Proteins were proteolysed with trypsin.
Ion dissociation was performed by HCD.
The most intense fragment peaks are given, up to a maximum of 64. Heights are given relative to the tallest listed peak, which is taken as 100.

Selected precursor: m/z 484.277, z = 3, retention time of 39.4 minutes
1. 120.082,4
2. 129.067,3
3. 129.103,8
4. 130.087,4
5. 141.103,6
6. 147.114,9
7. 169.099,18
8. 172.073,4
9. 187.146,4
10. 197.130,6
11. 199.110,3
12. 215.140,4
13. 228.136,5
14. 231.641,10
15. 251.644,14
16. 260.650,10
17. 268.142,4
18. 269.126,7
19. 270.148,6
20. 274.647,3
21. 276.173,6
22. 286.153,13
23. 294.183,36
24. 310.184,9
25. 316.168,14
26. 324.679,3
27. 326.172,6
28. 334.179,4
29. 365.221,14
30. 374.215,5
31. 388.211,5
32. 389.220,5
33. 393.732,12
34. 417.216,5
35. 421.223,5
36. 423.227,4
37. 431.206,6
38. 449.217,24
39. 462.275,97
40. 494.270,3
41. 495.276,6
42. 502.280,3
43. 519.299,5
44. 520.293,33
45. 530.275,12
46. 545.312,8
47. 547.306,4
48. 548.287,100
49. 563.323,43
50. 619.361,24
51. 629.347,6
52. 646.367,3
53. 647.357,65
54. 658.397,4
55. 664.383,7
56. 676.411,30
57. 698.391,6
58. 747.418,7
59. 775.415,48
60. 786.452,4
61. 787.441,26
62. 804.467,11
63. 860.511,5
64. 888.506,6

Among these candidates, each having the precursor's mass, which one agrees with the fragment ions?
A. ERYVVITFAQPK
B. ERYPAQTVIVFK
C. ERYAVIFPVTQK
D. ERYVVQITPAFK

D = ERYVVQITPAFK. Number of matched b and y ions: 7 for A, 5 for B, 3 for C and 17 for D.

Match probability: 0.99
Peaks accounted for: b4 at 548.287, y4 at 462.275, b5 at 647.357, b6 at 775.415, y5 at 563.323, y2 at 294.183, a4 at 520.293, y6 at 676.411, y7-NH3 at 787.441, b3 at 449.217, a5 at 619.361, internal PA at 169.099, internal PAF at 316.168, y3 at 365.221, b2 at 286.153, y7-H2O++ at 393.732, b4-H2O at 530.275, y7 at 804.467, y4++ at 231.641, y1 at 147.114, y1-H2O at 129.103, y5-H2O at 545.312, a6 at 747.418, b2-NH3 at 269.126, b7 at 888.506, internal TPA at 270.148, y2-H2O at 276.173, internal IT-H2O at 197.130, b5-H2O at 629.347, b8++ at 495.276, b3-H2O at 431.206, internal PA-CO at 141.103, internal TPAF at 417.216, b6++ at 388.211, internal VQ at 228.136, a3 at 421.223, a7 at 860.511, internal IT at 215.140, imm(F) at 120.082, y1-NH3 at 130.087, internal IT-CO at 187.146, y6-H2O at 658.397, b2-H2O at 268.142, y7-H2O at 786.452, b4++ at 274.647, internal TP at 199.110